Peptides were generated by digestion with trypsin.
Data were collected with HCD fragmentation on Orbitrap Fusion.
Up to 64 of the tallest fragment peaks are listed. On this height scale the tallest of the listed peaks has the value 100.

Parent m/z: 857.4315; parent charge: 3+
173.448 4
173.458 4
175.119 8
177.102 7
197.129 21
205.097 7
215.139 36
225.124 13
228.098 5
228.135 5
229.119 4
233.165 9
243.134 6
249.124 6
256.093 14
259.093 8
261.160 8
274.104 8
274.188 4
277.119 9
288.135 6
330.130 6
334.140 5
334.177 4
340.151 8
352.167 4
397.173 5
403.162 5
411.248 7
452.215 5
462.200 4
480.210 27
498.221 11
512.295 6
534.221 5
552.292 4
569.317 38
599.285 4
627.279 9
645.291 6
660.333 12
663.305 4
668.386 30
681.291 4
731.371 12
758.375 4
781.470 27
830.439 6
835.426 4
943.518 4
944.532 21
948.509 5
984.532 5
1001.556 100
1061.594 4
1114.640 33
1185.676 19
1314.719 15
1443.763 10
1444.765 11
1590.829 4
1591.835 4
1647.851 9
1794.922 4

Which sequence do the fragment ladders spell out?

The neutral mass of the precursor (m/z 857.4315, 3+) is 2569.273 Da.

y series, read from the C-terminus, starting from water plus a proton (19.018):
y1 175.119: +156.101 = R
y2 274.188: +99.069 = V
y3 411.248: +137.060 = H
y4 512.295: +101.047 = T
y5 569.317: +57.022 = G
y6 668.386: +99.069 = V
y7 781.470: +113.084 = L/I
y8 944.532: +163.062 = Y
y9 1001.556: +57.024 = G
y10 1114.640: +113.084 = L/I
y11 1185.676: +71.036 = A
y12 1314.719: +129.043 = E
y13 1443.763: +129.044 = E
y14 1590.829: +147.066 = F
y15 1647.851: +57.022 = G
y16 1794.922: +147.071 = F
Step from the last y ion to MH+: 775.36 = a stretch that the mass alone does not identify

For the b series, read from the N-terminus and start from a proton (1.007):
b2 243.134: +242.127 = a gap that could be E + L/I, or K + N
b(n) 663.305: +420.171 = a stretch that the mass alone does not identify

The complement of y 1794.922 lies 113.06 from b 663.305: L/I

What the steps support is [gap 242.127][gap 420.171]LFGFEEALGYLVGTHVR; they leave the rest open. Any L could be I.

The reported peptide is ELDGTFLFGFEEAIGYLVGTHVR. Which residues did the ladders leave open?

242.127: EL, 242.127 by calculation
420.171: DGTF, 420.164 by calculation
The peptide's calculated mass is 2569.285 Da.

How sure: good
What each peak is:
y1	175.119
y2	274.188
y3	411.248
y4	512.295
y5	569.317
y6	668.386
y7	781.470
y8	944.532
y9	1001.556
y10	1114.640
y11	1185.676
y12	1314.719
y13	1443.763
y14	1590.829
y15	1647.851
y16	1794.922
b2	243.134
b6	663.305
y5-NH3	552.292
y9-NH3	984.532
b2-H2O	225.124
b3-H2O	340.151
b4-H2O	397.173
b5-H2O	498.221
b6-H2O	645.291
b7-H2O	758.375
a2	215.139
int(FG-CO)	177.102
int(FG)	205.097
int(LD)	229.119
int(FL-CO)	233.165
int(TF)	249.124
int(DGT-H2O)	256.093
int(EE)	259.093
int(FL)	261.160
int(DGT)	274.104
int(FE)	277.119
int(EEA)	330.130
int(GFE)	334.140
int(IGY)	334.177
int(FGF)	352.167
y13 13C	1444.765
y14 13C	1591.835
Likely also present: LNAEVNTTVELTEVLLVAGGDNAVK (3+), giving b2 228.135, y7 660.333, y8 731.371, y9 830.439, y10 943.518